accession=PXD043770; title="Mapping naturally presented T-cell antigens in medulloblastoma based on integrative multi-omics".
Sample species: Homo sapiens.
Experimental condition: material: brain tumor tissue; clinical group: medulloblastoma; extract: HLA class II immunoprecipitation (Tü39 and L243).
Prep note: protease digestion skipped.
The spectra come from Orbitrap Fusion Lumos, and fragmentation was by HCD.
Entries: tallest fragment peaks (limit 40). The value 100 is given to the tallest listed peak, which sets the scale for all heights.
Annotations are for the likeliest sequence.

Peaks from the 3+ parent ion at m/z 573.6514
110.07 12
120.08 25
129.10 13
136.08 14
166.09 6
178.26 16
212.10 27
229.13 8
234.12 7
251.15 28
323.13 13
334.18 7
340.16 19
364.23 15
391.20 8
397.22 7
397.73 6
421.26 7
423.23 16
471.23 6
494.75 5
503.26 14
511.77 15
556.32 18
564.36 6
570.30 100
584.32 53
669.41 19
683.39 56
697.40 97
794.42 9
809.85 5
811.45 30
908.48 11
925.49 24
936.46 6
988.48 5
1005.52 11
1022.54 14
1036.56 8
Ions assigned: 166.09: y(1) +F | 423.23: y(3) +RT | 570.30: y(4) +F | 683.39: y(5) +L | 811.45: y(6) +Q | 925.49: y(7) +N | 1022.54: y(8) +P | 511.77: y(8)(2+) | 251.15: b(2) +LH | 364.23: b(3) +L | 421.26: b(4) +G | 584.32: b(5) +Y | 697.40: b(6) +L | 397.73: b(7)(2+) +P | 1036.56: b(9) +NQ | 794.42: y(6)-NH3 | 397.22: y(6)-H2O(2+) | 1005.52: y(8)-NH3 | 503.26: y(8)-NH3(2+) | 556.32: a(5) | 669.41: a(6) | 212.10: int PN | 334.18: int LGY | 340.16: int PNQ | 471.23: int HLGY | 110.07: Imm-H | 120.08: Imm-F | 136.08: Imm-Y
Match: LHLGYLPNQLFRTF, 99%
Molecular formula: C83H123N21O19
Theoretical neutral mass: 1717.9304 Da
Precursor mass error: +1.1 ppm
Bond coverage: 11 of 13
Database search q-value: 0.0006
Organism: Homo sapiens